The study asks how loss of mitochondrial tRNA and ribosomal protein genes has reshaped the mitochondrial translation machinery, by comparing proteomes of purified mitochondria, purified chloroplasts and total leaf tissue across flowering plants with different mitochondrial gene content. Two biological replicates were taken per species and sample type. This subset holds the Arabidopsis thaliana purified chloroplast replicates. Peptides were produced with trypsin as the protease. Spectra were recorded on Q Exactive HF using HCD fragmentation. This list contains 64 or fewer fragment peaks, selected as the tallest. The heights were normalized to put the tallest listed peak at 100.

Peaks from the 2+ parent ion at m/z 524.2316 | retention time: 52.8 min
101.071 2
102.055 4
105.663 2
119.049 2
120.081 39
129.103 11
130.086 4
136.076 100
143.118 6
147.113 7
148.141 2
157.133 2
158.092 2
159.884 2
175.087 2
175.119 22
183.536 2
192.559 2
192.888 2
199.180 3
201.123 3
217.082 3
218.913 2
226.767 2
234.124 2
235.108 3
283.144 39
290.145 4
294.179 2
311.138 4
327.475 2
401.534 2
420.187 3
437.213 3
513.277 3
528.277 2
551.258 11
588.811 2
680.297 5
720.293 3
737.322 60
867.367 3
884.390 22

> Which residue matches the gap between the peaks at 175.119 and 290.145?
A residue mass of 115.027, that of aspartate (D), matches the observed gap of 115.026.

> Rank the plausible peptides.
YFGENFDR
Est. probability: 99%

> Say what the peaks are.
mz,ion
136.076,imm Y
737.322,y6
283.144,a2
120.081,imm F
175.119,y1
884.390,y7
551.258,y4
680.297,y5
311.138,b2
102.055,imm E
290.145,y2
720.293,y6-17
420.187,y3-17
437.213,y3
867.367,y7-17
158.092,y1-17

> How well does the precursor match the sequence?
Since the calculated m/z is 524.2302, the error works out to +2.8 ppm.

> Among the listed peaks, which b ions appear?
b2.

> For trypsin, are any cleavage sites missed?
No missed sites.